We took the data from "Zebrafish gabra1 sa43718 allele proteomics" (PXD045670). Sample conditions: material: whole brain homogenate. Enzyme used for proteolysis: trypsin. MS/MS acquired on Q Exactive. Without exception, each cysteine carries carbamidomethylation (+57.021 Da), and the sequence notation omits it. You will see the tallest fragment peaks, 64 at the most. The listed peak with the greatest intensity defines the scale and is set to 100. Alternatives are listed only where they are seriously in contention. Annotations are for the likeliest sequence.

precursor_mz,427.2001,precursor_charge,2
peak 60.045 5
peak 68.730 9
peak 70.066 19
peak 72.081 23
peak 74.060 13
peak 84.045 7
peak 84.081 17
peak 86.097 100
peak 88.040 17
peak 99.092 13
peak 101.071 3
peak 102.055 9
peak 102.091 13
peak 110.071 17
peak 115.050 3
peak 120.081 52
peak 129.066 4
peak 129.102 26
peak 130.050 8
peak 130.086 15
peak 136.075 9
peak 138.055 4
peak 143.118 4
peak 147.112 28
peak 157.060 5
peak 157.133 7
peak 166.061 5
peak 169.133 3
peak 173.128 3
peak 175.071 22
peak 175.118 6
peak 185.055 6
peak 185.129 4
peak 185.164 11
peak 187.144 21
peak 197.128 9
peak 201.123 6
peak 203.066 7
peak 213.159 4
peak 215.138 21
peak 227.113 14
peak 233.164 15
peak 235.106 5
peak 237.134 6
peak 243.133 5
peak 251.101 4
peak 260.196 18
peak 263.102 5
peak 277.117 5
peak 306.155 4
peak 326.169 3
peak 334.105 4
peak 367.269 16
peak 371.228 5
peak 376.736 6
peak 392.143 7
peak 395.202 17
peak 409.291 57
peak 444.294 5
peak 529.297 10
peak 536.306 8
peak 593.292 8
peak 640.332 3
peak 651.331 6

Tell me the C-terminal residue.
Residue: lysine (K).

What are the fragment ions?
60.05 = immonium S, 84.05 = immonium E-H2O, 84.08 = immonium K-NH3, 86.10 = immonium L/I, 88.04 = a1, 102.06 = immonium E, 120.08 = immonium F, 129.10 = y1-H2O, 130.09 = y1-NH3, 147.11 = y1, 175.07 = a2, 185.06 = b2-H2O, 203.07 = b2, 260.20 = y2, 326.17 = y5 2+, 371.23 = y3-H2O, 392.14 = int. DFE, 536.31 = y4, 651.33 = y5

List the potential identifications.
{"DSDFELK": 0.98}

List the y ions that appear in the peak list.
y1, y2, y4 and y5.

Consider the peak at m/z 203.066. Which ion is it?
m/z 203.066 is assigned as b2, that is, the first 2 residues (DS), charge 1+.

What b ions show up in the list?
b2.

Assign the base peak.
m/z 86.097 = immonium L/I; the immonium ion of leucine or isoleucine.